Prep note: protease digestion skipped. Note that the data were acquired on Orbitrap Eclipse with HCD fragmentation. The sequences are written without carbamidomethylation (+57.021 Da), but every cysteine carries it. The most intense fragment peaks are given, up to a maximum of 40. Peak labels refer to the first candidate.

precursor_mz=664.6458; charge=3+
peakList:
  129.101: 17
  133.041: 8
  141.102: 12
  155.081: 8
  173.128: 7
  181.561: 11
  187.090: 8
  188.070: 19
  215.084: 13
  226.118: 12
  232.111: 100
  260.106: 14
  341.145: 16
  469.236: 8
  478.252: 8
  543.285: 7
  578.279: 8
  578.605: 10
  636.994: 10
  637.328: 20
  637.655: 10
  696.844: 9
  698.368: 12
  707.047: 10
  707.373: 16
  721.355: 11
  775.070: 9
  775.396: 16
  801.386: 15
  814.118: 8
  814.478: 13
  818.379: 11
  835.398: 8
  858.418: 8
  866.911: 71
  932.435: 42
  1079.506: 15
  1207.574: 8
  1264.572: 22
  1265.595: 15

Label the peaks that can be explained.
y5	721.36
y6 +N	835.40
y7 +P	932.44
y8 +F	1079.51
y9 +Q	1207.57
y10 +G	1264.57
y11^2 +K	696.84
y14^2 +GAD	818.38
y15^2 +P	866.91
y15^3	578.28
b2 +CV	260.11
y15-NH3^2	858.42
a1	133.04
a2	232.11
int. PG	155.08
int. PGA	226.12
int. PGAD	341.15
int. PGADK	469.24

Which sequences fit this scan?
1. CVPGADKGQFPNLCRLC (0.99)